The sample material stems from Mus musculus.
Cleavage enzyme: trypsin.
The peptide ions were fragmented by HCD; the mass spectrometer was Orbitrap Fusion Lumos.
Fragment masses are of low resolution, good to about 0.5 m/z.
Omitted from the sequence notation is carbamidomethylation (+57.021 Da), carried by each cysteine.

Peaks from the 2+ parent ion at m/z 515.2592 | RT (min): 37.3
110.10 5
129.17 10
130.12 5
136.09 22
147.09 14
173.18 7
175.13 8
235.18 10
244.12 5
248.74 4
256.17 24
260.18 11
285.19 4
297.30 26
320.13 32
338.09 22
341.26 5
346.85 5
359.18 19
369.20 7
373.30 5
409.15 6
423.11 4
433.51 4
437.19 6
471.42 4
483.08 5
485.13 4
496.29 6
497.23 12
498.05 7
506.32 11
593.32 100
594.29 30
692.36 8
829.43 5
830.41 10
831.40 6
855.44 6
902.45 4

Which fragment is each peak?
m/z 359.18: y3 +PSR
m/z 496.29: y4 +H
m/z 248.74: y4++
m/z 593.32: y5 +P
m/z 297.30: y5++
m/z 692.36: y6 +V
m/z 346.85: y6++
m/z 338.09: b3 +SSY
m/z 437.19: b4 +V
m/z 244.12: y2-H2O
m/z 341.26: y3-H2O
m/z 320.13: b3-H2O
m/z 147.09: a2
m/z 409.15: a4
m/z 175.13: y1 or b2
m/z 506.32: precursor-H2O++
m/z 110.10: imm. H
m/z 136.09: imm. Y
m/z 594.29: y5 isotope

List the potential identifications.
- SSYVPHPSR (0.99)

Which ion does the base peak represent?
m/z 593.32 is assigned as y5, that is, the last 5 residues (PHPSR), charge 1+.

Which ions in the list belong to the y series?
y3, y4, y5 and y6.

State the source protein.
Midasin (Mdn1, A2ANY6), residues 2023 to 2031.